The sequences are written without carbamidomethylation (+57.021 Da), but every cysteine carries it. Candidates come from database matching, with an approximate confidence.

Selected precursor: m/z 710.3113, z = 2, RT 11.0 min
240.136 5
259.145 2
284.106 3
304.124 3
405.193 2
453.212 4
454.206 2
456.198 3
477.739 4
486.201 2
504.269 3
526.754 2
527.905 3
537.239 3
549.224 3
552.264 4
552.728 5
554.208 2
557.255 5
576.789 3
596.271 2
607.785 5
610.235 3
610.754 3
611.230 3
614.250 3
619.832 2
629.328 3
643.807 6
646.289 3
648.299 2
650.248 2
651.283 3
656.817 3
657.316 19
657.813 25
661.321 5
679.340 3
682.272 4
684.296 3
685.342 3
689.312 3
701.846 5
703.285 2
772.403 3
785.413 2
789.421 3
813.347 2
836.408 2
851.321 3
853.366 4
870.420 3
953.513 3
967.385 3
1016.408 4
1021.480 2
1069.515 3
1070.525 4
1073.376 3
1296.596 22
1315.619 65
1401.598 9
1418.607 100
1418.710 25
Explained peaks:
552.728: y9++
853.366: y7
453.212: b4
552.264: y4
682.272: b6
851.321: b8-NH3
610.235: y10++
967.385: y8
405.193: y3
650.248: y5-NH3
What it could be: {"ISDHNDADFEEK": "high"}
Modified residues: none
Elemental formula: C59H86N16O25
Monoisotopic mass: 1418.5950 Da
Precursor mass error: +9.2 ppm
Bonds covered: 7 of 11
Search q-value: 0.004
Measured neutral mass: 1418.608 Da
Peptide ends: one end was not made by the enzyme

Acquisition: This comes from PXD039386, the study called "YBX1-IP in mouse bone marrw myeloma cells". The biological source of the sample is Mus musculus. Recorded for this sample: material: bone marrow myeloma cells; treatment: immunoprecipitation with anti-YBX1 antibody; extract: YBX1 immunoprecipitate, in-gel trypsin digest. The proteins underwent trypsin digestion. Instrument: Q Exactive HF; fragmentation: CID.